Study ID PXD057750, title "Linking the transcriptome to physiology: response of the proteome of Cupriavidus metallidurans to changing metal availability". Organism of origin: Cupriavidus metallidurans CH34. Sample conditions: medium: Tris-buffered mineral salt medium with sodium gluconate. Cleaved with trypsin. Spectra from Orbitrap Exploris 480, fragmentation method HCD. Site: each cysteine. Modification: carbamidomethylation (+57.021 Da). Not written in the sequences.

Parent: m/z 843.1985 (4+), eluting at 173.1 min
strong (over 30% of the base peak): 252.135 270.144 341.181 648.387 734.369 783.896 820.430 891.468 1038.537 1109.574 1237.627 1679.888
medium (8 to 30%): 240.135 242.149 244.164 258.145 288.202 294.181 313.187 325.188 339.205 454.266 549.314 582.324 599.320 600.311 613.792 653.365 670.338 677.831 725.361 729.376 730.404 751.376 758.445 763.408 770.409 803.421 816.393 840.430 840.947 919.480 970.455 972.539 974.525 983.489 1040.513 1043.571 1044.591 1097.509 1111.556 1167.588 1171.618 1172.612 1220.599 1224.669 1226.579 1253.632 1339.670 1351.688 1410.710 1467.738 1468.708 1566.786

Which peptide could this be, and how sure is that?
LGSVAGCTHLTELAGVLPTAAIQAFAGDVFNIR, probability 99%

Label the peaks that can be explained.
288.20 = y2 +IR | 549.31 = y4 +FN | 648.39 = y5 +V | 763.41 = y6 +D | 820.43 = y7 +G | 891.47 = y8 +A | 1038.54 = y9 +F | 1109.57 = y10 +A | 1237.63 = y11 +Q | 258.15 = b3 +LGS | 1226.58 = b12 | 613.79 = b12 2+ | 1339.67 = b13 +L | 670.34 = b13 2+ | 1410.71 = b14 +A | 1467.74 = b15 +G | 734.37 = b15 2+ | 1566.79 = b16 +V | 783.90 = b16 2+ | 1679.89 = b17 +L | 840.43 = b17 2+ | 1220.60 = y11-NH3 | 240.14 = b3-H2O | 339.21 = b4-H2O | 725.36 = b15-H2O 2+ | 242.15 = internal IQ | 252.14 = internal PTA-H2O | 270.14 = internal PTA | 313.19 = internal AIQ | 341.18 = internal PTAA | 454.27 = internal PTAAI | 582.32 = internal PTAAIQ